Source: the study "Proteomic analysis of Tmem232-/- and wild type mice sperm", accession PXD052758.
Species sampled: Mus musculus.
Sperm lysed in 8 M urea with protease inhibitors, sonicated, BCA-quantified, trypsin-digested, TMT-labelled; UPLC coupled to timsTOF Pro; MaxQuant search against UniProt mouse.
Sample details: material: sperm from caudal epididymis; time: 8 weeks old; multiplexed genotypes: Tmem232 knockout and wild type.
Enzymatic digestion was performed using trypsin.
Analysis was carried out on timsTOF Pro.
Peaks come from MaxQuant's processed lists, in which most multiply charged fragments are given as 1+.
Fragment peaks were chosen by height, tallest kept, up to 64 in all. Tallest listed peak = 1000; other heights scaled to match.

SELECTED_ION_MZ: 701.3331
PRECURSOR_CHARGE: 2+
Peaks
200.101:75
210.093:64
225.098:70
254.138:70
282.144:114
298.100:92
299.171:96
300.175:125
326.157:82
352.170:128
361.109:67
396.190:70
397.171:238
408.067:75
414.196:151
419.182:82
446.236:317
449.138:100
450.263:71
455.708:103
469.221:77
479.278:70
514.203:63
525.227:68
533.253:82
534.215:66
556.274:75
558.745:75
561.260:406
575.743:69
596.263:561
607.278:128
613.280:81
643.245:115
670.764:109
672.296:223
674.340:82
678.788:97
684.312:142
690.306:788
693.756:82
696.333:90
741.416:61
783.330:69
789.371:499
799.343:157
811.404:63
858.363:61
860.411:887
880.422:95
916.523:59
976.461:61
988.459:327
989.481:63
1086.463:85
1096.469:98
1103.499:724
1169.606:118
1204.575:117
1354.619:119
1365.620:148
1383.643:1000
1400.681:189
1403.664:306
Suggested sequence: QAVDQAVEDAEAR - 99%
Modified residues: none | Molecular formula: C56H92N18O24 | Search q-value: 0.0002 | Protein match: Uncharacterized protein C6orf163 homolog (Gm136, Q3V037) | Position in protein: 88-100 | Taxon: Mus musculus | Neutral mass: 1400.652 Da
Explained peaks:
860.411 → y8
690.306 → y6
1103.499 → y10
596.263 → b6-NH3
789.371 → y7
561.260 → y5
988.459 → y9
446.236 → y4
397.171 → b4-NH3
672.296 → y6-H2O
414.196 → b4
282.144 → b3-NH3
299.171 → b3
1086.463 → y10-NH3
200.101 → b2
396.190 → b4-H2O
525.227 → b5-NH3